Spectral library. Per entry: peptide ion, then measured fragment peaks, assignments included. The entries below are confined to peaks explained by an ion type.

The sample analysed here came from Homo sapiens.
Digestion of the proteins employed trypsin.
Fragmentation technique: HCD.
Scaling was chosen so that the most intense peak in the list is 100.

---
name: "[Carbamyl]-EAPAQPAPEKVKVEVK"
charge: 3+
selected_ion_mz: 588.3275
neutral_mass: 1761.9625
moz: [129.102, 130.086, 141.102, 145.060, 147.112, 169.097, 173.055, 200.102, 226.118, 227.102, 228.170, 229.117, 240.133, 244.092, 246.180, 297.155, 341.144, 355.197, 357.212, 368.192, 375.222, 454.264, 465.243, 474.291, 507.298, 528.325, 563.843, 602.386, 612.369, 667.393, 667.887, 681.427, 701.454, 711.916, 760.442, 795.960, 829.547, 1055.643, 1126.679, 1223.732]
relInt: [47, 11, 34, 32, 36, 40, 100, 12, 6, 5, 9, 7, 8, 19, 78, 70, 6, 10, 8, 14, 5, 6, 9, 20, 29, 61, 16, 12, 68, 21, 30, 6, 12, 14, 22, 5, 10, 38, 8, 52]
ion: ["y1-18", "y1-17", "int(AP-28)", "a1", "y1", "int(AP)", "b1", "int(AQ)", "int(QP)", "int(PE)", "y2-18", "int(VE)", "int(APA)", "b2", "y2", "int(PAQ)", "b3", "int(PEK)", "y3-18", "int(APAQ)", "y3", "int(PEKV)", "int(PAQPA)", "y4", "y14^3", "y9^2", "y10^2", "y5", "y11^2", "y12-18^2", "y12-17^2", "int(PEKVKV)", "y6", "y13^2", "y14^2", "y15^2", "y7", "y9", "y10", "y11"]
Confidence: very high, 99%

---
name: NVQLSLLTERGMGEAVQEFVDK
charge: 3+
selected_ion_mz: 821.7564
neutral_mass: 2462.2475
moz: [101.071, 102.055, 120.081, 129.102, 130.086, 147.113, 186.124, 214.119, 258.108, 262.140, 325.151, 341.219, 342.177, 343.195, 361.206, 455.261, 508.278, 637.319, 638.344, 748.359, 765.378, 848.410, 864.443, 904.948, 905.443, 935.471, 961.486, 1005.006, 1005.506, 1053.031, 1061.549, 1062.047, 1116.557, 1117.075, 1117.568, 1121.545, 1125.574]
relInt: [27, 6, 24, 15, 11, 26, 100, 37, 8, 19, 6, 20, 35, 7, 8, 7, 11, 3, 3, 7, 11, 15, 3, 24, 29, 7, 14, 43, 74, 6, 35, 56, 6, 16, 24, 3, 43]
ion: ["imm. Q", "imm. E", "imm. F", "y1-18", "y1-17", "y1", "a2", "b2", "int(GEA)", "y2", "b3-17", "int(VQL)", "b3", "y3-18", "y3", "b4", "y4", "y5", "b6-17", "y6-17", "y6", "y15^2", "y7", "y16^2", "y16^2+i", "y8", "y17^2", "y18^2", "y18^2+i", "y19-17^2", "y19^2", "y19^2+i", "y20-18^2", "y20-17^2", "y20-17^2+i", "y10", "y20^2"]
Confidence: very high, 99%

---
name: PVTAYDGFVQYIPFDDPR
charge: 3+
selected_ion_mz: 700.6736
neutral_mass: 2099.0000
moz: [101.072, 120.081, 136.076, 145.098, 169.134, 173.093, 175.120, 197.129, 217.134, 228.135, 245.129, 254.162, 255.146, 264.135, 272.173, 280.167, 292.130, 298.177, 320.125, 351.203, 360.157, 369.214, 373.678, 387.201, 391.198, 405.214, 475.184, 504.283, 532.278, 647.306, 649.296, 686.317, 704.327, 729.321, 746.349, 823.401, 833.385, 851.395, 859.434, 922.470, 932.456, 950.464, 1022.498, 1060.509, 1078.524, 1150.554, 1241.588]
relInt: [6, 21, 38, 3, 4, 2, 10, 2, 3, 6, 1, 1, 3, 2, 100, 2, 2, 3, 1, 1, 1, 3, 4, 2, 1, 1, 11, 1, 3, 5, 2, 2, 6, 1, 52, 4, 3, 15, 5, 1, 1, 6, 6, 2, 10, 1, 3]
ion: ["imm. Q", "imm. F", "imm. Y", "int(TA-28)", "a2", "int(TA)", "y1", "b2", "int(PF-28)", "int(VQ)", "int(PF)", "y2-18", "y2-17", "int(QY-28)", "y2", "b3-18", "int(QY)", "b3", "int(DGF)", "b4-18", "int(PFD)", "b4", "y6^2", "y3", "int(VQY)", "int(QYI)", "int(PFDD)", "a5", "b5", "b6", "y5", "b7-18", "b7", "y6-17", "y6", "a8", "b8-18", "b8", "y7", "a9", "b9-18", "b9", "y8", "b10-18", "b10", "y9", "b11"]
Confidence: very high, 99%